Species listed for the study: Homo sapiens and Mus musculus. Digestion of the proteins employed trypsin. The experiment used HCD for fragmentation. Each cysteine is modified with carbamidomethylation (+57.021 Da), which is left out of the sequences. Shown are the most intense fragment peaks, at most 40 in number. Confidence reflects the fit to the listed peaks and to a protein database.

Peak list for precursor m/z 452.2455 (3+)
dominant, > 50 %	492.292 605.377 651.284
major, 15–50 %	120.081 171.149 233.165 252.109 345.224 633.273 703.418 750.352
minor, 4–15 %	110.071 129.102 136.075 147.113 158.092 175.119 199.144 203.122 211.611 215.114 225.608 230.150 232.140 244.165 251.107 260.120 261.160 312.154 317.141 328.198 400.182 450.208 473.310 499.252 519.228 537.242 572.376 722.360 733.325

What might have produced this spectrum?
HNPTSNVLFLGR
Assignment confidence: high

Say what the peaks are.
y1+ 175.119
y2+ 232.140
y3+ 345.224
y4+ 492.292
y5+ 605.377
b2+ 252.109
b4+ 450.208
b4++ 225.608
b5+ 537.242
b6+ 651.284
b7+ 750.352
y1-NH3+ 158.092
y2-NH3+ 215.114
y3-NH3+ 328.198
b5-H2O+ 519.228
b5-H2O++ 260.120
b6-H2O+ 633.273
b6-H2O++ 317.141
b7-NH3+ 733.325
a7+ 722.360
int. LF-CO 233.165
int. LF 261.160
int. NPTS 400.182
int. VLFL 473.310
int. PTSNV 499.252
imm H 110.071
imm F 120.081

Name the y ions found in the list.
y1, y2, y3, y4 and y5.

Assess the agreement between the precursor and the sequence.
The computed m/z is 452.2457; the error is therefore -0.5 ppm.